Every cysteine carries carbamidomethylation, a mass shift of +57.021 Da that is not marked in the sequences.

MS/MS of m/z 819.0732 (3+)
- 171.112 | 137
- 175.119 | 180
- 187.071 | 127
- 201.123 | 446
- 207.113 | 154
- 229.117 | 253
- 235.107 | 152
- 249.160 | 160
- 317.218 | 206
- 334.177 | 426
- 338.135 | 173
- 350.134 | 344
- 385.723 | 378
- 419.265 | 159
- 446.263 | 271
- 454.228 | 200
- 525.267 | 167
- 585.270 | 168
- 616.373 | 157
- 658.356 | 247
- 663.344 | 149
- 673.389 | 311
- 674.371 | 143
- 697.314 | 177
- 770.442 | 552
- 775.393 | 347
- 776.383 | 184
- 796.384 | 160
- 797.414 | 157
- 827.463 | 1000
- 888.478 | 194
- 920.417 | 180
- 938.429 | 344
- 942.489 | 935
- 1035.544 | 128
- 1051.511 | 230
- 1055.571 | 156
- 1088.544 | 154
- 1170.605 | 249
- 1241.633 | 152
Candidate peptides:
1. IGYITDMSGLYADIDGPGGLEAVK (confidence 0.99)
Mods: none
Chemical formula: C109H171N25O37S
Calculated mass: 2454.1988 Da
Precursor error: -0.4 ppm
Backbone bonds with an ion: 15 of 23
Protein's organism: Cupriavidus metallidurans
Precursor neutral mass: 2454.198 Da
Order taken from the database: I1-G2, I4-D6, M7-G9, G19-L20, A22-K24
Fragment matches: 171.112 b2; 187.071 int AD; 201.123 int DI-CO; 207.113 int YA-CO; 229.117 int DI; 235.107 int YA; 317.218 y3; 334.177 b3; 350.134 int YAD; 385.723 y8²⁺; 446.263 y4; 454.228 int PGGLE; 525.267 int PGGLEA; 616.373 y6; 663.344 b6; 673.389 y7; 770.442 y8; 827.463 y9; 920.417 b9-H2O; 938.429 b9; 942.489 y10; 1051.511 b10; 1055.571 y11; 1170.605 y12; 1241.633 y13

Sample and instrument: The material is from Cupriavidus metallidurans CH34. Conditions of this sample: medium: Tris-buffered mineral salt medium with sodium gluconate. Enzyme used for proteolysis: trypsin. Acquired on Orbitrap Exploris 480 with HCD.